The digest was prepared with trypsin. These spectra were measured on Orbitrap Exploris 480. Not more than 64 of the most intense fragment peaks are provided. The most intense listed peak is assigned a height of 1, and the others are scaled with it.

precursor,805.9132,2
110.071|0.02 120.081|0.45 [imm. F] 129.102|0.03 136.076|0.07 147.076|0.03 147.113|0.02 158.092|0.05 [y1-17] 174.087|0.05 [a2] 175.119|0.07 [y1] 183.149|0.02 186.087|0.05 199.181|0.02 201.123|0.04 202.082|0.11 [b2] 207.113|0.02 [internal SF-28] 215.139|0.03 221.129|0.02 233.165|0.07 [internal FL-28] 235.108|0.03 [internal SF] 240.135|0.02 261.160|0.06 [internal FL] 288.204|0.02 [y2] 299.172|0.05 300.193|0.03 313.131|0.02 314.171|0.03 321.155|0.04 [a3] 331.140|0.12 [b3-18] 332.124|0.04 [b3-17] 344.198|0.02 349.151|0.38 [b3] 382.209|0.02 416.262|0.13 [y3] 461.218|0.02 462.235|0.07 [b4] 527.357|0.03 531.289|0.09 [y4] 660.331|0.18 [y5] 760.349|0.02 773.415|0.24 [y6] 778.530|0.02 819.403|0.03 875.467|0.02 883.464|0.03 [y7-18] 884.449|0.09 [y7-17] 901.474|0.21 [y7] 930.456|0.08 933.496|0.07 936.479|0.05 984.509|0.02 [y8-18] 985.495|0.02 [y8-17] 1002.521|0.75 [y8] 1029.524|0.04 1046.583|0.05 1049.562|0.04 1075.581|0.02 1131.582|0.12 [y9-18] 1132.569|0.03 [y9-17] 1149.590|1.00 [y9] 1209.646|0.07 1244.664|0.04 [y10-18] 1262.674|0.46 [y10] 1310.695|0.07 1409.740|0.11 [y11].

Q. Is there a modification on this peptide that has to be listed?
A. None.

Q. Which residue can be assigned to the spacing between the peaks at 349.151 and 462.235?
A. Spacing 113.084 -> leucine or isoleucine (L/I), residue mass 113.084.

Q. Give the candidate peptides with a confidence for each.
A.
1) NSFLFTQIEDQLR - 99%

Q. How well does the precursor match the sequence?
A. The calculated m/z equals 805.9123; accordingly, the error equals +1.1 ppm.

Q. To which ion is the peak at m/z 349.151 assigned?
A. Peak at m/z 349.151, assigned b3: the first 3 residues (NSF), charge 1+.